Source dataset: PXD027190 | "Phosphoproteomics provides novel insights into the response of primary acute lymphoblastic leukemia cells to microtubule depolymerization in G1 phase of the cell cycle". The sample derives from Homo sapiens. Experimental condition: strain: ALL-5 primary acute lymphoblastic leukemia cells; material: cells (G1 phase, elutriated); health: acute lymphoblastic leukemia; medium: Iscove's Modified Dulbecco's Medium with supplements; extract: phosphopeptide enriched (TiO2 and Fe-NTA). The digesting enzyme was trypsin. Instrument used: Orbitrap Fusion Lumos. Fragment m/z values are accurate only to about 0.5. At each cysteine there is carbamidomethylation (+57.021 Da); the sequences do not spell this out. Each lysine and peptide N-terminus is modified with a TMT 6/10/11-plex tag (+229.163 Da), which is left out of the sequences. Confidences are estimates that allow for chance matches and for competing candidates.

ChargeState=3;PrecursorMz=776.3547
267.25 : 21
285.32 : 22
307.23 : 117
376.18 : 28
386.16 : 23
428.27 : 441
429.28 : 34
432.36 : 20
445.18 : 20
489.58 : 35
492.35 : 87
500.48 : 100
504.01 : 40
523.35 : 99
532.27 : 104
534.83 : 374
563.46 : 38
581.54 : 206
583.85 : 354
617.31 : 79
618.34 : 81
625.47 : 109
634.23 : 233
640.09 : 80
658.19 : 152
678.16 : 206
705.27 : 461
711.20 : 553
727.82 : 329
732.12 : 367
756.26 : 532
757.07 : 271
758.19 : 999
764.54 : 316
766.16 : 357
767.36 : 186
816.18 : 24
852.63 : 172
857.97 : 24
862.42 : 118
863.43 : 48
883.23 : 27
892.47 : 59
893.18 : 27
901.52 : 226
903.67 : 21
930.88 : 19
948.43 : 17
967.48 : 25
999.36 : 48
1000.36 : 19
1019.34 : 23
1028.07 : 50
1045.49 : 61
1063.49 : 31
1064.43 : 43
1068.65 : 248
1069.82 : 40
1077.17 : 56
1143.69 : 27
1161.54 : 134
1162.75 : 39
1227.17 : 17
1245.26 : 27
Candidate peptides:
1) AMVSPFHS[Phospho]PPSTPSS[Phospho]PGVR | doubtful
2) AMVSPFHS[Phospho]PPS[Phospho]TPSSPGVR | doubtful
3) AMVSPFHS[Phospho]PPST[Phospho]PSSPGVR | doubtful
4) AMVSPFHS[Phospho]PPSTPS[Phospho]SPGVR | doubtful
Protein match: CapZ-interacting protein (RCSD1, Q6JBY9) | Residues: 113-131 | Taxon: Homo sapiens
Peak identities, assuming the first: 428.27 is y4; 429.28 is y4 isotope; 432.36 is b2; 500.48 is b7 2+; 532.27 is y11-H3PO4 2+ or y14-H2O 3+; 534.83 is b8-H3PO4 2+; 581.54 is y11 2+; 618.34 is b4; 758.19 is y14-H3PO4 2+; 766.16 is b12-H2O 2+; 857.97 is b14-H2O 2+; 862.42 is b6 or y8-H2O; 901.52 is b15-H3PO4 2+; 967.48 is y9; 1028.07 is b18-H3PO4 2+; 1063.49 is y11-H3PO4; 1064.43 is y10; 1077.17 is b18 2+; 1161.54 is y11